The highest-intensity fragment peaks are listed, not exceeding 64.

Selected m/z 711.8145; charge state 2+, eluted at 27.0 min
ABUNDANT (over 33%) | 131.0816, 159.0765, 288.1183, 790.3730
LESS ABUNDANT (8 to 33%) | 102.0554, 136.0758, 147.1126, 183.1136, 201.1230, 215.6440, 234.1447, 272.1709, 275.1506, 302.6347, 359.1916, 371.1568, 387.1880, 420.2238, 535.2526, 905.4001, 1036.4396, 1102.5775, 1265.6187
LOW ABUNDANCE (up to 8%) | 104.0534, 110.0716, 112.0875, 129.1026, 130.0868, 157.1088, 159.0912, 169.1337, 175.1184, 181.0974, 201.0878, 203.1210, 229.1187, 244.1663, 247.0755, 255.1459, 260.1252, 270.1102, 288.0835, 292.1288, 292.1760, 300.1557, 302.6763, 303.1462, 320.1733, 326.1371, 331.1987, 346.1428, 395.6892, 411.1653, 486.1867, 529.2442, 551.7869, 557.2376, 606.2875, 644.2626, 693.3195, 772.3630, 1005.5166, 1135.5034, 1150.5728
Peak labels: Imm-E (102.0554), Imm-M (104.0534), y1-H2O (129.1026), y1-NH3 (130.0868), a2 (131.0816), y1 (147.1126), b2 (159.0765), Imm-W (159.0912), int. AE (201.0878), int. EV-CO (201.1230), int. EV (229.1187), y2 (234.1447), int. MD (247.0755), a3 (260.1252), b3-H2O (270.1102), b3 (288.1183), int. AEV (300.1557), int. VMD (346.1428), a4 (359.1916), int. DPSA (371.1568), b4 (387.1880), y7^2 (395.6892), y3 (420.2238), y4 (535.2526), int. PSADW (557.2376), y5 (606.2875), int. PSADWS (644.2626), y6 (693.3195), y7-H2O (772.3630), y7 (790.3730), y8 (905.4001), y9 (1036.4396), y10 (1135.5034)
Matches:
1) SAEVMDPSADWSK (very high)
Modifications: none; Cleavages seen: 11 of 12; Protein match: Citrate synthase (EmuJ_001028500, A0A068YK77); Precursor neutral mass: 1421.614 Da; Residues the ladder does not order: S1-A2

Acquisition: This sample is of Echinococcus multilocularis origin. Digested with trypsin. Frag. method: HCD.